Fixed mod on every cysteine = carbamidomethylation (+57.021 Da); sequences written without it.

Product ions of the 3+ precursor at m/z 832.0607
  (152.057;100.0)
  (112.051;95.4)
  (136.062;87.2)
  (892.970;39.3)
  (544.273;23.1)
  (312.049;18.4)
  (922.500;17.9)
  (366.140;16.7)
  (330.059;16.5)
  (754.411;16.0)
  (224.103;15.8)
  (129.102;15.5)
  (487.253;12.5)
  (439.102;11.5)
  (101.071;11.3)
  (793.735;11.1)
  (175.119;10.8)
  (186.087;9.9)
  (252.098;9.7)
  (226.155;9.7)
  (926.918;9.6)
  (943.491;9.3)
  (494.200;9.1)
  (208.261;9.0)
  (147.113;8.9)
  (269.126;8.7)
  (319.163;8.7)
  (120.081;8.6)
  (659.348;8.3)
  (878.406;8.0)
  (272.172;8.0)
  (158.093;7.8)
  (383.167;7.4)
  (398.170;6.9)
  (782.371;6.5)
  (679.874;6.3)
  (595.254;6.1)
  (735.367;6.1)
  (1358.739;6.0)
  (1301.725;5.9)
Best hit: QS[Phospho]ANQTPSNQGPGPKPAPIGPAGDK
ID confidence: leaning, 80%
Other candidates: QSANQT[Phospho]PSNQGPGPKPAPIGPAGDK (doubtful, 15%)
Localization is not certain.
Identified fragments under the best match: a1 101.07; y1-H2O 129.10; y1 147.11; b3-H3PO4 269.13; y3 319.16; b4-H3PO4 383.17; y5 487.25; y6 544.27; y15(2+) 679.87; y8 754.41; y19(2+) 892.97; y10 922.50; y20(2+) 943.49; y14 1301.73; y15 1358.74

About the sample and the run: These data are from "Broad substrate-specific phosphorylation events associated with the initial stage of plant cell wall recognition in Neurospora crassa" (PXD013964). Origin (species): Neurospora crassa. Proteolysis was carried out with trypsin. Instrument for these spectra: Q Exactive.